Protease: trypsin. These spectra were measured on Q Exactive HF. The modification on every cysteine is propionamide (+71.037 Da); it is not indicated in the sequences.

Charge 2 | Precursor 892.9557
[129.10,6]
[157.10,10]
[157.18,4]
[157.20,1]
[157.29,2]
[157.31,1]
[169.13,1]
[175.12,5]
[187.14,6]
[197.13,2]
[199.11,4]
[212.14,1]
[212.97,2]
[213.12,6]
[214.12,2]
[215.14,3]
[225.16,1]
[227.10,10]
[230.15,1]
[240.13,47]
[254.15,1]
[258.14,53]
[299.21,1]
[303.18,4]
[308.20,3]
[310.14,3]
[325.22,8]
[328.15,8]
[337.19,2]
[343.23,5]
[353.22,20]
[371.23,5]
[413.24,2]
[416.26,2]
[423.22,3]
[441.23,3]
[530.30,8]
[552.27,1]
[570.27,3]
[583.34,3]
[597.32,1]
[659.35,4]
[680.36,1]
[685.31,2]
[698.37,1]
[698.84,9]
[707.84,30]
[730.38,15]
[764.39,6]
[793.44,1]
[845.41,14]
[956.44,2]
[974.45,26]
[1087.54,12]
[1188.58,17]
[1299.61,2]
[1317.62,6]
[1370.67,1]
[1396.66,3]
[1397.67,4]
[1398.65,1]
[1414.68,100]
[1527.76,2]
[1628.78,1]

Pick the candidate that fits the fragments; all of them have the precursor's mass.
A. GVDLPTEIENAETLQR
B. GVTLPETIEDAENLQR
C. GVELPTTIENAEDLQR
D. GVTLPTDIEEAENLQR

Option: B; peptide: GVTLPETIEDAENLQR. Matches among the b and y ions: 4 for A, 20 for B, 10 for C and 14 for D.

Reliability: confident
Fragment assignments:
m/z 129.10: a2
m/z 157.10: b2
m/z 175.12: y1
m/z 187.14: internal TL-CO
m/z 197.13: internal TL-H2O
m/z 199.11: internal PE-CO
m/z 215.14: internal TL
m/z 227.10: internal PE
m/z 230.15: a3
m/z 240.13: b3-H2O
m/z 258.14: b3
m/z 303.18: y2
m/z 310.14: internal PET-H2O
m/z 328.15: internal PET
m/z 343.23: a4
m/z 353.22: b4-H2O
m/z 371.23: b4
m/z 416.26: y3
m/z 441.23: internal TLPE
m/z 530.30: y4
m/z 597.32: b6
m/z 659.35: y5
m/z 680.36: b7-H2O
m/z 685.31: internal PETIED
m/z 698.37: b7
m/z 698.84: y12-H2O²⁺
m/z 707.84: y12²⁺
m/z 730.38: y6
m/z 764.39: y13²⁺
m/z 793.44: b8-H2O
m/z 845.41: y7
m/z 956.44: y8-H2O
m/z 974.45: y8
m/z 1087.54: y9
m/z 1188.58: y10
m/z 1299.61: y11-H2O
m/z 1317.62: y11
m/z 1396.66: y12-H2O
m/z 1397.67: y12-H2O+i
m/z 1414.68: y12
m/z 1527.76: y13